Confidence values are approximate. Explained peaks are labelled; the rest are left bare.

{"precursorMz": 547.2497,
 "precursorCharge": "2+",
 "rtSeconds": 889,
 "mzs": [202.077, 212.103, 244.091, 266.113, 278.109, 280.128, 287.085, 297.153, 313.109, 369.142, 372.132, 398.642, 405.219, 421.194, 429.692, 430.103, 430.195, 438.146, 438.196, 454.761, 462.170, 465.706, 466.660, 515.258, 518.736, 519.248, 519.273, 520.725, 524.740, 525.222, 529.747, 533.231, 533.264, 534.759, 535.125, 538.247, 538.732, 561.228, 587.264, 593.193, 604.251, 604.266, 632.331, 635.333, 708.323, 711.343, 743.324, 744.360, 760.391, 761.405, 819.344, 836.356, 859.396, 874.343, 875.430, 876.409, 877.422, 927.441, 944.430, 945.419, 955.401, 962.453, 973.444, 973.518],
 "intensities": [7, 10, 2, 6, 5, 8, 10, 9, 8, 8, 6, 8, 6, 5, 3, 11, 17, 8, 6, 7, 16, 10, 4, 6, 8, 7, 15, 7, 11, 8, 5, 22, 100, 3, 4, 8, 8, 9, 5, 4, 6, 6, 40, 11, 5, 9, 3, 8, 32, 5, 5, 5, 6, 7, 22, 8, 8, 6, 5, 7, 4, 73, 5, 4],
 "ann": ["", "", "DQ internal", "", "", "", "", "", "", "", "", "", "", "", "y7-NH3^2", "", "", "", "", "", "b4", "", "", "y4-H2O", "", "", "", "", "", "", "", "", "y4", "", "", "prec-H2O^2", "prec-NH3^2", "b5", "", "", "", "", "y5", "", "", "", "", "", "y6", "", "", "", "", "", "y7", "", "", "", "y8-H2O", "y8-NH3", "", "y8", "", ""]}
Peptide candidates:
- MSDQVEQTR [0.99]
PTMs: none; Monoisotopic mass: 1092.4870 Da; Precursor error: -1.9 ppm; Share of listed intensity explained: 48%; Bonds covered: 5 of 8; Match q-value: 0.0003; Source protein: PiuB-related membrane protein (CCNA_03616, A0A0H3CDU1); Specificity: one end was not made by the enzyme; Residues whose order the peaks leave open: E6-R9

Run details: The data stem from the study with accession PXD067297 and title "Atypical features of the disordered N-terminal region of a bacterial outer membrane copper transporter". Sample origin: Caulobacter vibrioides NA1000. The sample: strain: NA1000; medium: PYE. Proteolysis: trypsin. Analysis was carried out on timsTOF Pro.